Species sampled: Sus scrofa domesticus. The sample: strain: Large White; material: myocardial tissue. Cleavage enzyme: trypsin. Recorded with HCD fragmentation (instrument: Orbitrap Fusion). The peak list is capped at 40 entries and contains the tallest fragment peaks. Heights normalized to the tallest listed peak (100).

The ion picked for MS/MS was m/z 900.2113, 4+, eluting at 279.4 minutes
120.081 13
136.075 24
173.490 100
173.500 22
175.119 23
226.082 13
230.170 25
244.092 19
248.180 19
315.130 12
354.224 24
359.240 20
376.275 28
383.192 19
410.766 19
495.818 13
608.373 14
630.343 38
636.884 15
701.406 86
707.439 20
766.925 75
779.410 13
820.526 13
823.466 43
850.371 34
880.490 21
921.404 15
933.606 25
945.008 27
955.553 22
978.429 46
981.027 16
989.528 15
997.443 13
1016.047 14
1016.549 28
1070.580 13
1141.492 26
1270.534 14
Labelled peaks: 136.075 Y immonium | 175.119 y1 | 226.082 internal NE-H2O | 230.170 cleaved tag | 244.092 internal NE | 315.130 internal NEA | 354.224 b5++ | 359.240 y3 | 410.766 b6++ | 495.818 b8++ | 608.373 b11++ | 636.884 b12++ | 701.406 b13++ | 707.439 b5 | 766.925 b14++ | 820.526 b6 | 823.466 b15++ | 850.371 y7 | 880.490 b16++ | 921.404 y8 | 933.606 b7 | 945.008 b17++ | 978.429 y9 | 1016.047 b19++ | 1016.549 b19++ 13C | 1141.492 y10 | 1270.534 y11
Suggested sequence: [+229.1629]-VLGAHIIGPGAGEMINEAALALEYGASC[+57.0215]EDIAR (99%)
Chemical formula: C153[13C]4H254N41[15N]O50S2
Mass error: -0.2 ppm
Explained intensity: 68%
Bonds covered: 19 of 32
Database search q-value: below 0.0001
Neutral mass: 3596.816 Da
Order not shown by the fragments: V1-H5, P9-A11, L20-L22, S27-D30, I31-A32